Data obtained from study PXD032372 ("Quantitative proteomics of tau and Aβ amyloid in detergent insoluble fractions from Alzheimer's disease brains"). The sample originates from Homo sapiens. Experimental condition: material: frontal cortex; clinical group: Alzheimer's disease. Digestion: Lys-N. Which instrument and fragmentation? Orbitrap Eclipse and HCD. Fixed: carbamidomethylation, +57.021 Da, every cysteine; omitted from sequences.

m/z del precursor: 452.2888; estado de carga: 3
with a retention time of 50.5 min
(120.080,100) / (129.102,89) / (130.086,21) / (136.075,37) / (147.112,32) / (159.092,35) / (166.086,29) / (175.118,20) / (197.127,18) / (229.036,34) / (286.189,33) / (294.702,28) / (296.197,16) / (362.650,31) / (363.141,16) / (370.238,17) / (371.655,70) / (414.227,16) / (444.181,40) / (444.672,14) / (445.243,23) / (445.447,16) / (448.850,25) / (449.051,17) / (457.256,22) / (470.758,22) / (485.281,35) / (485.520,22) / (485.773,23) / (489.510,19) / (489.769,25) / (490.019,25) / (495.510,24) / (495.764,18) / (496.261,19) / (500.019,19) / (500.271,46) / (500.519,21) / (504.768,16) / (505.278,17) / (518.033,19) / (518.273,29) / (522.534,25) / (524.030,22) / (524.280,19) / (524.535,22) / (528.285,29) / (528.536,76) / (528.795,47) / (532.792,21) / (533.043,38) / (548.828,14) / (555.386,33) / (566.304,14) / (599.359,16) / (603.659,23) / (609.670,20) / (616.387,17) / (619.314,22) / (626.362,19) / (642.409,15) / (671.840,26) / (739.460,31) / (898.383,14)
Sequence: KARFLPSPVVIK, strong
Mods: none
Protein match: Cullin-3 (CUL3, Q13618)
Location: 731-742
Protein's organism: Homo sapiens
Observed mass: 1353.845 Da
Residues the ladder does not order: K1-L5, P8-I11
Assigned peaks: immonium F at 120.080 | y1-H2O at 129.102 | y1-NH3 at 130.086 | y1 at 147.112 | y7^2 at 370.238 | y5 at 555.386 | b5-NH3 at 599.359 | b5 at 616.387 | y6 at 642.409 | y7 at 739.460